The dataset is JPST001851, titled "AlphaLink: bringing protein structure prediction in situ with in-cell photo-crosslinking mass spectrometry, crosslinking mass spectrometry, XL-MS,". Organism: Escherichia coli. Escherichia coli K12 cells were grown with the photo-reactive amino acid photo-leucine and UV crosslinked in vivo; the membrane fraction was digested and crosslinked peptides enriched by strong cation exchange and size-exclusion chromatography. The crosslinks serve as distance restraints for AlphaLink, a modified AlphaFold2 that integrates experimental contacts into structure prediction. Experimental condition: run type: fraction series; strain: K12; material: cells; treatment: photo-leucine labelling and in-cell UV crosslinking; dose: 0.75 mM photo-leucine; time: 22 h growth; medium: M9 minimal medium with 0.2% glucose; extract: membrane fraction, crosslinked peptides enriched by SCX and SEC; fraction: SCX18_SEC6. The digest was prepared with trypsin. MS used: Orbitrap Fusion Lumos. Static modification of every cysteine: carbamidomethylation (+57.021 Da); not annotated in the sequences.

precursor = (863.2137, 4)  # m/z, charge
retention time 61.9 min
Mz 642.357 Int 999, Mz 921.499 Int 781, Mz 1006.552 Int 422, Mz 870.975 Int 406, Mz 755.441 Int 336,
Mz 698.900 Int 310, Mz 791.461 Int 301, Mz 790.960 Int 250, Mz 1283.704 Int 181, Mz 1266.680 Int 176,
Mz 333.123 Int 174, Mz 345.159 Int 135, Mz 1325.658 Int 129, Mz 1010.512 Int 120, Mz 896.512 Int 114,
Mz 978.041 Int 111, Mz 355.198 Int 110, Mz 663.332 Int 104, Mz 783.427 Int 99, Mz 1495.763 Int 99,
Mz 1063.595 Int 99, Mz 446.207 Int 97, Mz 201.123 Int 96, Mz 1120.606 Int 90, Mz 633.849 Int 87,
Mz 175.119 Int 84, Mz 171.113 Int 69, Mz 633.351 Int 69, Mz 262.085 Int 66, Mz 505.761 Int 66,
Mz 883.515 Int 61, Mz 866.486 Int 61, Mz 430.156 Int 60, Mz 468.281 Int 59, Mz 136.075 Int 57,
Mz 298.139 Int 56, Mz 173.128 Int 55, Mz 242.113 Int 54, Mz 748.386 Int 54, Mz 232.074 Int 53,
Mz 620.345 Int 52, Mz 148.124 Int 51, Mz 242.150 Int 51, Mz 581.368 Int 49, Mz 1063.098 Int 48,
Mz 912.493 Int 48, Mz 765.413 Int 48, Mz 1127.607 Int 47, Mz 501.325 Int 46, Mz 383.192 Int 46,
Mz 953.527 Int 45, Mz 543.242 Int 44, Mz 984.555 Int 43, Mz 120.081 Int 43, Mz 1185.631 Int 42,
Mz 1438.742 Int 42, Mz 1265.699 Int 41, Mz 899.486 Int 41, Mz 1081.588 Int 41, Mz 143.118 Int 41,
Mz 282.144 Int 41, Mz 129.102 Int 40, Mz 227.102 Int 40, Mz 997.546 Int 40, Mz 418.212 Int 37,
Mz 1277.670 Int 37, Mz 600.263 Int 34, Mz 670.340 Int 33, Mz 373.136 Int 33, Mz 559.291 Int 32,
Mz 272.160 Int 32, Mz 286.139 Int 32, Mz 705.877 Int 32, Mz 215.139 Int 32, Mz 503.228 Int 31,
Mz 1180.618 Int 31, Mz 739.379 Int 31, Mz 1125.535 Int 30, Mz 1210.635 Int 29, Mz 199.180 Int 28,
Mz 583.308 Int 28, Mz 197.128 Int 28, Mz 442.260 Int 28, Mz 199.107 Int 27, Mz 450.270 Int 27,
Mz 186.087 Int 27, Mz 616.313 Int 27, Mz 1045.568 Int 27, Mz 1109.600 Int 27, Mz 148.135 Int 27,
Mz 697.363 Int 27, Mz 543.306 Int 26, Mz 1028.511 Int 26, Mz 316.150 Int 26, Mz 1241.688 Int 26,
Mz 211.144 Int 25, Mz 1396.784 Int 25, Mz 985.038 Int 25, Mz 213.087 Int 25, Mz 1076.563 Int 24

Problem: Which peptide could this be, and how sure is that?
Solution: LSDPEKLLGGAEDLGITCALIPTTTPGVEIGRR [99%]

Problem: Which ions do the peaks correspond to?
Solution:
internal-LG-CO	143.12
internal-LG	171.11
a2	173.13
y1	175.12
internal-GGA	186.09
internal-IT-H2O	197.13
internal-PT	199.11
b2	201.12
internal-IP	211.14
internal-DP	213.09
internal-IT	215.14
internal-PE	227.10
internal-CA	232.07
internal-TC	262.09
internal-GIT	272.16
internal-DLG	286.14
b3-H2O	298.14
b3	316.15
internal-TCA	333.12
internal-CAL	345.16
internal-PEK	355.20
internal-GAED	373.14
internal-PGVE	383.19
y8²⁺	442.26
internal-ITCA	446.21
internal-PEKL	468.28
y4	501.33
y10²⁺	543.31
internal-PEKLL	581.37
y12-H2O²⁺	633.35
y12-NH3²⁺	633.85
y12²⁺	642.36
b13²⁺	663.33
b6	670.34
y13²⁺	698.90
b15-H2O²⁺	739.38
b15²⁺	748.39
y14²⁺	755.44
b7-H2O	765.41
b7	783.43
y15²⁺	790.96
y15²⁺ iso1	791.46
y8-NH3	866.49
y16²⁺	870.98
y8	883.52
b8	896.51
y17-H2O²⁺	912.49
y17²⁺	921.50
b9	953.53
y18²⁺	978.04
y9	984.56
y19-H2O²⁺	997.55
y19²⁺	1006.55
y30³⁺	1045.57
y20²⁺	1063.10
y20²⁺ iso1	1063.60
b11	1081.59
y21²⁺	1120.61
b12	1210.64
y12-H2O	1265.70
y12-NH3	1266.68
y25²⁺	1277.67
y12	1283.70
b13	1325.66
y13	1396.78
b14	1438.74
b15	1495.76

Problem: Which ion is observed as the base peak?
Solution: That peak, m/z 642.357, is y12²⁺: the last 12 residues (PTTTPGVEIGRR), charge 2+.

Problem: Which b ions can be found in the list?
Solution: b2, b3, b6, b7, b8, b9, b11, b12, b13, b14 and b15.

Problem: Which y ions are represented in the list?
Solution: y1, y4, y8, y9, y10, y12, y13, y14, y15, y16, y17, y18, y19, y20, y21, y25 and y30.

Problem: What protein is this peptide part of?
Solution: Acyl-coenzyme A dehydrogenase (fadE, Q8X7R2), residues 295 to 327.